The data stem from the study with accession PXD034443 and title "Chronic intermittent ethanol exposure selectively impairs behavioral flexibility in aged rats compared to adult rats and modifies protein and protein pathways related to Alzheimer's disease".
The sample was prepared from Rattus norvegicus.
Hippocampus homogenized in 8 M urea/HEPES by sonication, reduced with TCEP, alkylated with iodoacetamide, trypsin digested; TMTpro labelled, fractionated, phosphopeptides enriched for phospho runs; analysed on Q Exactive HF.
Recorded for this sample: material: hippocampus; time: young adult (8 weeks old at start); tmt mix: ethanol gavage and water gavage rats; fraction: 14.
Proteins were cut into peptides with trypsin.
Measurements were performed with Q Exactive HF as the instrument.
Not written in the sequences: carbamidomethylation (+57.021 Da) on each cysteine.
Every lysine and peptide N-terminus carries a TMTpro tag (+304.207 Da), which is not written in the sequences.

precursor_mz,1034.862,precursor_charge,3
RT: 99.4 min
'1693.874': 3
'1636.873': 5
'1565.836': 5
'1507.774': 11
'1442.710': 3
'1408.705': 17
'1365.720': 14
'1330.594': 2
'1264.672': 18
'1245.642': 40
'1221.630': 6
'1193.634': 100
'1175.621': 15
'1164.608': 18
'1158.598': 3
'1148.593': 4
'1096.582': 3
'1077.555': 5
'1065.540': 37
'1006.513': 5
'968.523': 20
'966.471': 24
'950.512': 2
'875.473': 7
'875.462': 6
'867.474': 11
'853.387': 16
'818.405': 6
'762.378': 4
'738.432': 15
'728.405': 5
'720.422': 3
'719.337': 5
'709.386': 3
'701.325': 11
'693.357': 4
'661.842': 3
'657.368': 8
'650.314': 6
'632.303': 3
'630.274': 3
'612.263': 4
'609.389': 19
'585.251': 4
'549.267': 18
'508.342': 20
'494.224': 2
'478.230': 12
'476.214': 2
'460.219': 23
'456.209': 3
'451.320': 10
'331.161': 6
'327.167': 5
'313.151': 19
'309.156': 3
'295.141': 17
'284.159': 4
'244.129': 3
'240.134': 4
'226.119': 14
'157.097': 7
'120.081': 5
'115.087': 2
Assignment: CDLCLVVGTSSVVYPAAMFAPQVASR, confident, 99%
Chemical formula: C130[13C]7H221N33[15N]2O40S3
Monoisotopic mass: 3101.5673 Da
Explained intensity: 46%
Backbone bonds with an ion: 16 of 25
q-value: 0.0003
From protein: NAD-dependent protein deacylase sirtuin-5, mitochondrial (Sirt5, Q68FX9)
Protein positions: 242-267
Protein's organism: Rattus norvegicus
Observed mass: 3101.564 Da
Explained peaks:
- y6, 657.368
- y7, 728.405
- y8, 875.473
- y9, 1006.513
- y10, 1077.555
- y11, 1148.593
- y12, 1245.642
- y13, 1408.705
- y14, 1507.774
- y16, 1693.874
- b3, 693.357
- b4, 853.387
- b5, 966.471
- b6, 1065.540
- b7, 1164.608
- b8, 1221.630
- a8, 1193.634
- int PAA, 240.134
- imm(F), 120.081